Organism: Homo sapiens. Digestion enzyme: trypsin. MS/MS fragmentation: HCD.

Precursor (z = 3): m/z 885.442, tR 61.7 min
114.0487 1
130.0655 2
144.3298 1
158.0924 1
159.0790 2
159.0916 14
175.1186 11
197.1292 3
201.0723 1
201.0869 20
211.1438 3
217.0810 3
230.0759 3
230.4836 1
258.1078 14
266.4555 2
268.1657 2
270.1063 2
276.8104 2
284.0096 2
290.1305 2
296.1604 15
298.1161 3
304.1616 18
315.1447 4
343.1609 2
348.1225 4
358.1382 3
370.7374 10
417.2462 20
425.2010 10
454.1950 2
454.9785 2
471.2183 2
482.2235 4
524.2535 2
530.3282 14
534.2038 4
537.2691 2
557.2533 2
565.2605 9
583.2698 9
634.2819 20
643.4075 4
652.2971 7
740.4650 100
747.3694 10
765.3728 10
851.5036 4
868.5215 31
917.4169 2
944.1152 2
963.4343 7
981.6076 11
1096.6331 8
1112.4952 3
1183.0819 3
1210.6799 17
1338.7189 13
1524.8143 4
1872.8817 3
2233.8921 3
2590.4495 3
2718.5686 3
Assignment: [Gln->pyro-Glu]-QIAEGTSISEMWQNDLQPLLIER
Probability: 0.99
Mods: cyclisation to pyroglutamate on the N-terminus | Formula: C116H184N30O39S | Theoretical neutral mass: 2653.3058 Da | Share of listed intensity explained: 82% | Organism: Homo sapiens | Observed mass: 2653.304 Da
Matched peaks:
114.0487 1 ?
130.0655 2 ?
144.3298 1 ?
158.0924 1 y1-NH3
159.0790 2 ?
159.0916 14 imm. W
175.1186 11 y1
197.1292 3 a2
201.0723 1 ?
201.0869 20 int AE
211.1438 3 int PL
217.0810 3 int SE
230.0759 3 int ND
230.4836 1 ?
258.1078 14 int AEG
266.4555 2 ?
268.1657 2 a3
270.1063 2 ?
276.8104 2 ?
284.0096 2 ?
290.1305 2 ?
296.1604 15 b3
298.1161 3 ?
304.1616 18 y2
315.1447 4 int WQ
343.1609 2 int NDL
348.1225 4 int SEM
358.1382 3 ?
370.7374 10 y6^2+
417.2462 20 y3
425.2010 10 b4
454.1950 2 ?
454.9785 2 ?
471.2183 2 int QNDL
482.2235 4 b5
524.2535 2 ?
530.3282 14 y4
534.2038 4 int SEMW
537.2691 2 ?
557.2533 2 ?
565.2605 9 b6-H2O
583.2698 9 b6
634.2819 20 ?
643.4075 4 y5
652.2971 7 b7-H2O
740.4650 100 y6
747.3694 10 ?
765.3728 10 b8-H2O
851.5036 4 y7-NH3
868.5215 31 y7
917.4169 2 ?
944.1152 2 ?
963.4343 7 ?
981.6076 11 y8
1096.6331 8 y9
1112.4952 3 b11-H2O
1183.0819 3 ?
1210.6799 17 y10
1338.7189 13 y11
1524.8143 4 y12
1872.8817 3 ?
2233.8921 3 ?
2590.4495 3 ?
2718.5686 3 ?